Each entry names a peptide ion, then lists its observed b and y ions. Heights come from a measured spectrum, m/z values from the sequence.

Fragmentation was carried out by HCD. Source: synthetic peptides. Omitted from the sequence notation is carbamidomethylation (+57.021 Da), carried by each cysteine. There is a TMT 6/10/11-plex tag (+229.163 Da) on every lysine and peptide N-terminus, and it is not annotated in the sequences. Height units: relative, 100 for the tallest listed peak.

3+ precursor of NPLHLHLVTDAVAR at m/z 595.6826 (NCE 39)
175.119(32) (y1)
246.156(3) (y2)
344.213(43) (b1)
345.224(6) (y3)
346.208(54) (b4++)
402.750(14) (b5++)
416.262(55) (y4)
441.266(19) (b2)
471.280(36) (b6++)
491.277(19) (y9++)
527.822(13) (b7++)
531.289(9) (y5)
554.350(100) (b3)
577.356(6) (b8++)
632.336(38) (y6)
685.393(10) (b10++)
691.409(70) (b4)
720.912(6) (b11++)
721.417(4) (y13++)
731.405(71) (y7)
804.493(45) (b5)
844.489(64) (y8)
981.548(30) (y9)
1094.632(6) (y10)

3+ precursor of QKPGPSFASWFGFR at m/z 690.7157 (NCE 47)
120.081(100) (F immonium)
175.119(62) (y1)
358.229(82) (b1)
379.209(13) (y3)
406.773(4) (b3++)
435.284(24) (b4++)
483.810(2) (b5++)
509.251(13) (y8++)
526.277(13) (y4)
527.326(26) (b6++)
600.861(20) (b7++)
636.379(16) (b8++)
679.895(10) (b9++)
712.357(7) (y5)
715.487(10) (b2)
799.389(8) (y6)
856.959(1) (y13++)
869.561(2) (b4)
870.426(8) (y7)
1017.494(5) (y8)
1104.526(3) (y9)
1201.579(4) (y10)
1258.600(4) (y11)
1355.653(11) (y12)

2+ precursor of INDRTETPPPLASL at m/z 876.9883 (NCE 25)
343.254(6) (b1)
457.297(3) (b2)
500.308(3) (y5)
530.285(3) (b7++)
572.324(22) (b3)
578.812(2) (b8++)
597.361(15) (y6)
627.338(19) (b9++)
675.864(8) (b10++)
694.413(51) (y7)
732.406(53) (b11++)
767.925(100) (b12++)
795.461(7) (y8)
811.441(55) (b13++)
958.516(10) (b6)
1025.551(2) (y10)
1059.563(31) (b7)
1181.652(11) (y11)
1410.722(5) (y13)
1534.843(2) (b12)